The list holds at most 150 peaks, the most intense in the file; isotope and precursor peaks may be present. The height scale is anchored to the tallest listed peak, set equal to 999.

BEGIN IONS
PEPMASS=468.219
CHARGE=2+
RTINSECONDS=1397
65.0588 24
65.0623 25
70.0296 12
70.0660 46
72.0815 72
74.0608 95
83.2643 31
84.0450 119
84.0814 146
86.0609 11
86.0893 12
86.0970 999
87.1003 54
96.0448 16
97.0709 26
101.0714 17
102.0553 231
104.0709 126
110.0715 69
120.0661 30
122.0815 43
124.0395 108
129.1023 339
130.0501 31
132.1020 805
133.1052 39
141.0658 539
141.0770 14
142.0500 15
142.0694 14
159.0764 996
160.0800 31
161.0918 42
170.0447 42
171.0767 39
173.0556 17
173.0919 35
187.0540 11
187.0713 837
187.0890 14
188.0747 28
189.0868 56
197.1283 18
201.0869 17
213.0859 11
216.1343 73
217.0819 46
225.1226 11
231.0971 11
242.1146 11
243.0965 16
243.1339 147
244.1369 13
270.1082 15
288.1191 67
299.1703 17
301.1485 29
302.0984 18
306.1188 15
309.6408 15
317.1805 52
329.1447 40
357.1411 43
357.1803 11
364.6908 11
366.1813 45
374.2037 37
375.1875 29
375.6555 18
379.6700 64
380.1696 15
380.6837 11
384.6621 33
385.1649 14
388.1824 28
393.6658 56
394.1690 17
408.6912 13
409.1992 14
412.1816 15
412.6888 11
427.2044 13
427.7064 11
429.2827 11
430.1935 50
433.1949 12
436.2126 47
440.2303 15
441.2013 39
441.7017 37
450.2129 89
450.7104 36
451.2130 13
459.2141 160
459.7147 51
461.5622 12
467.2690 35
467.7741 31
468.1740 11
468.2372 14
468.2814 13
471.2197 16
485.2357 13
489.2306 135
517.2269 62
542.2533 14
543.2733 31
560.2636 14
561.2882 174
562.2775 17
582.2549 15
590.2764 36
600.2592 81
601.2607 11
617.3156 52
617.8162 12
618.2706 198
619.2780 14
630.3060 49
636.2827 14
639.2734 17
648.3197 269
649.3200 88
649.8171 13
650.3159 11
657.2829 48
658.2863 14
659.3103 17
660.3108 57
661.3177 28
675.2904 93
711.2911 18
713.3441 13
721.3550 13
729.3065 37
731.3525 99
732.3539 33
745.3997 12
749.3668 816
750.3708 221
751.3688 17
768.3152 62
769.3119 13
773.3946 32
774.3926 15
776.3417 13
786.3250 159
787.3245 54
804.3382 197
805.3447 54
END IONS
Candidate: GETSKGDEL
Probability: 0.99
PTMs: none
Cleavages seen: 7 of 8
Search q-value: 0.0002
From protein: Zinc finger MYM-type protein 3 (ZMYM3, Q14202)
Protein's organism: Homo sapiens
Order not shown by the fragments: G1-E2
Peak labels: 132.1020 y1, 433.1949 y4, 561.2882 y5, 648.3197 y6, 749.3668 y7, 375.1875 y7++, 187.0713 b2, 288.1191 b3, 560.2636 b6, 675.2904 b7, 804.3382 b8, 243.1339 y2-H2O, 543.2733 y5-H2O, 630.3060 y6-H2O, 731.3525 y7-H2O, 366.1813 y7-H2O++, 270.1082 b3-H2O, 357.1411 b4-H2O, 485.2357 b5-H2O, 542.2533 b6-H2O, 657.2829 b7-H2O, 329.1447 b7-H2O++, 786.3250 b8-H2O, 393.6658 b8-H2O++, 159.0764 a2, 776.3417 a8, 459.2141 p-H2O++, 161.0918 int(TS-CO), 171.0767 int(TS-H2O), 173.0556 int(GD), 189.0868 int(TS), 213.0859 int(ET-H2O), 216.1343 int(SK), 231.0971 int(ET), 299.1703 int(TSK-H2O), 301.1485 int(KGD), 302.0984 int(GDE), 317.1805 int(TSK), 374.2037 int(TSKG), 388.1824 int(SKGD), 430.1935 int(KGDE), 74.0608 imm T, 84.0450 imm E-H2O, 84.0814 imm K-NH3, 86.0970 imm L/I, 102.0553 imm E, 87.1003 imm L/I iso1, 133.1052 y1 iso1, 160.0800 a2 iso1, 188.0747 b2 iso1, 244.1369 y2-H2O iso1, 394.1690 b8-H2O++ iso1, 459.7147 p-H2O++ iso1, 649.3200 y6 iso1, 658.2863 b7-H2O iso1, 732.3539 y7-H2O iso1, 750.3708 y7 iso1, 751.3688 y7 iso2, 787.3245 b8-H2O iso1, 805.3447 b8 iso1

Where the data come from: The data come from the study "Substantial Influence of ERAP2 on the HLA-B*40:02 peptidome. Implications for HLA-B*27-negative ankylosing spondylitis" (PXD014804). The specimen is from Homo sapiens. The peptides under study were measured in the absence of a protease digestion step. Acquisition: HCD on Q Exactive.